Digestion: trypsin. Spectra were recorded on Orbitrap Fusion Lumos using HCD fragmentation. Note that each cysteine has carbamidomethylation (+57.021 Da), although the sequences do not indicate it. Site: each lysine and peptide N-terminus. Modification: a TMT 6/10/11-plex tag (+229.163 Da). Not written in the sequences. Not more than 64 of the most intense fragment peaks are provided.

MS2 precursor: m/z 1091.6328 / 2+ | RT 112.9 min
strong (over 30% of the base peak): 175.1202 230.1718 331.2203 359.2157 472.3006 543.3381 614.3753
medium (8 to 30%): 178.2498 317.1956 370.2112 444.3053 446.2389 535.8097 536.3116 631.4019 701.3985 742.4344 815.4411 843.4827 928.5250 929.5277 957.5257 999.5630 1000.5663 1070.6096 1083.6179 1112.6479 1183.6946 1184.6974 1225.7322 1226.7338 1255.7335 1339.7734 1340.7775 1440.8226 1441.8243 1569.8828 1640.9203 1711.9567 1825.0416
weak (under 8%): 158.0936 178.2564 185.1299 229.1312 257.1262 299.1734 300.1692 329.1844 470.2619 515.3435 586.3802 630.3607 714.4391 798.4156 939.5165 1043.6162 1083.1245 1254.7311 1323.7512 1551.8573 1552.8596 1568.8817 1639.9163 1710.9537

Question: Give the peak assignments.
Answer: 175.1202 is y(1); 317.1956 is y(3); 446.2389 is y(4); 630.3607 is y(6); 701.3985 is y(7); 815.4411 is y(8); 928.5250 is y(9); 999.5630 is y(10); 1112.6479 is y(11); 1225.7322 is y(12); 1339.7734 is y(13); 1440.8226 is y(14); 1568.8817 is y(15); 1639.9163 is y(16); 1710.9537 is y(17); 359.2157 is b(1); 472.3006 is b(2); 543.3381 is b(3); 614.3753 is b(4); 742.4344 is b(5); 843.4827 is b(6); 957.5257 is b(7); 1070.6096 is b(8); 1183.6946 is b(9); 1254.7311 is b(10); 158.0936 is y(1)-NH3; 229.1312 is y(2)-NH3; 300.1692 is y(3)-NH3; 798.4156 is y(8)-NH3; 1551.8573 is y(15)-NH3; 939.5165 is b(7)-H2O; 331.2203 is a(1); 444.3053 is a(2); 515.3435 is a(3); 586.3802 is a(4); 714.4391 is a(5); 929.5277 is a(7); 1226.7338 is a(10); 1083.1245 is prec-NH3++; 185.1299 is internal-IA; 257.1262 is internal-NAA; 299.1734 is internal-ALN; 329.1844 is internal-TNL; 370.2112 is internal-ALNA; 230.1718 is whole tag; 1000.5663 is y(10) 13C; 1083.6179 is prec-NH3++ 13C; 1184.6974 is b(9) 13C; 1255.7335 is b(10) 13C; 1552.8596 is y(15)-NH3 13C

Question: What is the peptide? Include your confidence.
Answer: EIAAQTNLLALNAAIEAAR, 0.99

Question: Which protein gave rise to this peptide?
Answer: Methyl-accepting chemotaxis sensory transducer (Dhaf_0283, B8G0T2), residues 365 to 383.

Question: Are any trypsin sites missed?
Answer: The peptide contains none.